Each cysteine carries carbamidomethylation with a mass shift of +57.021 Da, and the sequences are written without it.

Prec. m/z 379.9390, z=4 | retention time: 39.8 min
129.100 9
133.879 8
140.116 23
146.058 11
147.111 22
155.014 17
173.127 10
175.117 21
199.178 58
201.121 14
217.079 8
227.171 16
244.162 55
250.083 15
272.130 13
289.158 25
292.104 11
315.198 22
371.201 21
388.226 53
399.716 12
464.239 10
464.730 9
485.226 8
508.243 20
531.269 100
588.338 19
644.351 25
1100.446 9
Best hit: no peptide assigned
Measured neutral mass: 1515.727 Da

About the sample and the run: Experimental condition: organism: Nicotiana benthamiana. Proteins were cut into peptides with trypsin. MS instrument: Orbitrap Exploris 480 | fragmentation: HCD.